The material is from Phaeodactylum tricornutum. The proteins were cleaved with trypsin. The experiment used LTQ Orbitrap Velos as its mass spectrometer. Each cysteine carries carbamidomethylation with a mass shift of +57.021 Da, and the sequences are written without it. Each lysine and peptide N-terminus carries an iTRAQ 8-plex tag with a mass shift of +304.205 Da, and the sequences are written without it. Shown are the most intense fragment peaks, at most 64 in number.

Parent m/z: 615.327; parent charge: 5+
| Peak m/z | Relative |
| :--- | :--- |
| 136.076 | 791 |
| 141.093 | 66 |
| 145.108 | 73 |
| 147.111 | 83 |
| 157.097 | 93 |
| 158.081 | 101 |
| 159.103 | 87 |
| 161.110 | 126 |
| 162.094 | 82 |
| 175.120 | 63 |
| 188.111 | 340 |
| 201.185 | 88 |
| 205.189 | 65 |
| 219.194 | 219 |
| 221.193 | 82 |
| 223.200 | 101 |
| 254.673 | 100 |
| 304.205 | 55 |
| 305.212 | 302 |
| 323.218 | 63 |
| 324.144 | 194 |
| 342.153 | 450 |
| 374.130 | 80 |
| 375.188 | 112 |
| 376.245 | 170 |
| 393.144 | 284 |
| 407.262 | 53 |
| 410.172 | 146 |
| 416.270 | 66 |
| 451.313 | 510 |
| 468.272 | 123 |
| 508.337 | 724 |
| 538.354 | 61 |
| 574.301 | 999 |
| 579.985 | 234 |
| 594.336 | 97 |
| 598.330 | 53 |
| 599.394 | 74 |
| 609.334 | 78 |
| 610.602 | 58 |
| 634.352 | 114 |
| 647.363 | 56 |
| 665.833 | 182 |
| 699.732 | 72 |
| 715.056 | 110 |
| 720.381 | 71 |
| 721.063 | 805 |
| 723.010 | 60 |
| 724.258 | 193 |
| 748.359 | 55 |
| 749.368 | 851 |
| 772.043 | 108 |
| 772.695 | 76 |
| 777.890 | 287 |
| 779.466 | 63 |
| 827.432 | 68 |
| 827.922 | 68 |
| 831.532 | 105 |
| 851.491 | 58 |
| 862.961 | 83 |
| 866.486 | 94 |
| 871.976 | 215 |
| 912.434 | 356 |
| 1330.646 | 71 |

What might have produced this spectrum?
ASGNDYPSLTKPM(ox)GYSGDVGK
Match confidence: 99%

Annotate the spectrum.
Imm-Y: 136.076
int(VG): 157.097
y(2)^2: 254.673
y(3)^2: 304.205
intact tag: 305.212
int(SGND): 374.130
b(1): 376.245
y(1): 451.313
y(2): 508.337
b(4): 634.352
y(10)^2: 665.833
y(15)^3: 721.063
b(5): 749.368
y(5): 779.466
b(11)-H2O^2: 862.961
y(6): 866.486
b(11)^2: 871.976
b(6): 912.434
y(10): 1330.646

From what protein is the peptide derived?
Uncharacterized protein (PTTT1_LOCUS26294, A0A8J9X7H2), residues 95 to 115.

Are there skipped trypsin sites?
No.

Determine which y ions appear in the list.
y1, y2, y3, y5, y6, y10 and y15.

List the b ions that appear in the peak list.
b1, b4, b5, b6 and b11.